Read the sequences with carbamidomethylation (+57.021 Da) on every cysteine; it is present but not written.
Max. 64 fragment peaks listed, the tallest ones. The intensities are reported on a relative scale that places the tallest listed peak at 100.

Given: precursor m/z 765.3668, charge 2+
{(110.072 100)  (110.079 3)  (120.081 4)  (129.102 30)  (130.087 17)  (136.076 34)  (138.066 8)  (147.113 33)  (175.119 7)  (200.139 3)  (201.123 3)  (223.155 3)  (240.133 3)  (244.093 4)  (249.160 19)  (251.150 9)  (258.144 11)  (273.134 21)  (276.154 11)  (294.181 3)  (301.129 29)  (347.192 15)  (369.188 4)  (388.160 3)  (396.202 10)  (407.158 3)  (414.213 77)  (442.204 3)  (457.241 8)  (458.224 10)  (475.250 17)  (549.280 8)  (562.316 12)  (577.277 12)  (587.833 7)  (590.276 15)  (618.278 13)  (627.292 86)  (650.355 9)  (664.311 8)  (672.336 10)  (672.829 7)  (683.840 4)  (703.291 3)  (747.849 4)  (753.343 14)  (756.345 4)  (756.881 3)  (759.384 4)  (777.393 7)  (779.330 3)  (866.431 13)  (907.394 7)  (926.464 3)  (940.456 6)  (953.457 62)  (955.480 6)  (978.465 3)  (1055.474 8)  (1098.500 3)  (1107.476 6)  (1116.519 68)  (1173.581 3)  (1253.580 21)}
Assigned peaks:
147.11 y1 +K
276.15 y2 +E
347.19 y3 +A
475.25 y4 +Q
590.28 y5 +D
753.34 y6 +Y
866.43 y7 +L
953.46 y8 +S
1116.52 y9 +Y
1253.58 y10 +H
627.29 y10++
683.84 y11++ +L
414.21 b3 +YLH
577.28 b4 +Y
664.31 b5 +S
777.39 b6 +L
940.46 b7 +Y
1055.47 b8 +D
129.10 y1-H2O
130.09 y1-NH3
258.14 y2-H2O
457.24 y4-H2O
458.22 y4-NH3
1098.50 y9-H2O
396.20 b3-H2O
759.38 b6-H2O
249.16 a2
549.28 a4
201.12 internal SL
223.16 internal LH-CO
244.09 internal DQ
251.15 internal LH
273.13 internal HY-CO
301.13 internal HY
388.16 internal HYS
407.16 internal YDQ
110.07 imm(H)
136.08 imm(Y)
Top candidate: YLHYSLYDQAEK
Conf.: 0.99
Calculated mass: 1528.7198 Da
Mass error: -0.5 ppm
Explained intensity: 85%
Cleavages seen: 11 of 11
Taxon: Homo sapiens
Measured neutral mass: 1528.719 Da
Residues whose order the peaks leave open: none

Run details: The biological material was derived from Homo sapiens. Fragmentation type: HCD.